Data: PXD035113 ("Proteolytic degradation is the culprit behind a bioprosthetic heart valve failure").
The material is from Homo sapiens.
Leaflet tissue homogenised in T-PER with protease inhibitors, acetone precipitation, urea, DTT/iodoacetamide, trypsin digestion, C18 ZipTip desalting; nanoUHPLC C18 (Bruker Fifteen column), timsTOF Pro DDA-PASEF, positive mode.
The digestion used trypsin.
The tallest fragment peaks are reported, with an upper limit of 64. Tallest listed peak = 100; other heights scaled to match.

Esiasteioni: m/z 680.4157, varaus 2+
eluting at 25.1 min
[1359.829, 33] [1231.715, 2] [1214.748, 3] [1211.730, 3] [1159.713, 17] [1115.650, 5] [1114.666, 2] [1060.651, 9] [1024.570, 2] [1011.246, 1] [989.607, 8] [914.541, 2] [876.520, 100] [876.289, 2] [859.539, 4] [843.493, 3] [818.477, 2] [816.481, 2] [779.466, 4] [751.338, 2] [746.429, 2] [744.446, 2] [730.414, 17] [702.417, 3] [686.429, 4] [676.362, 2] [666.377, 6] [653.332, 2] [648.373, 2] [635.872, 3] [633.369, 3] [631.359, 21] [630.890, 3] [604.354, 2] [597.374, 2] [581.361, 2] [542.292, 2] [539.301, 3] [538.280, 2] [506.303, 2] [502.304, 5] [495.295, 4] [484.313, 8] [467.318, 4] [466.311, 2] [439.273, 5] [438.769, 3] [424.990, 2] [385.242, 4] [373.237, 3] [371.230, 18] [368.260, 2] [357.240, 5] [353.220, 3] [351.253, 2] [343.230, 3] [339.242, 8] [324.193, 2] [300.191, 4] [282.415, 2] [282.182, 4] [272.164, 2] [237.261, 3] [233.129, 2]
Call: VTVAIPLKYEVK, 99%
Elemental formula: C65H110N14O17
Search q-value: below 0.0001
Source protein: Integrin alpha-4 (ITGA4, P13612)
Position in protein: 764-775
Annotated peaks: y7 876.520 | precursor 1359.829 | b4 371.230 | y10 1159.713 | int. PLKYEV 730.414 | y9 1060.651 | int. PLK 339.242 | b5 484.313 | y8 989.607 | y5 666.377 | int. PLKY 502.304 | b3 300.191 | b3-H2O 282.182 | y6 779.466 | b4-H2O 353.220 | y7^2 438.769 | y11^2 630.890 | b5-H2O 466.311 | b10 1114.666 | y5-H2O 648.373 | b6 581.361 | y4 538.280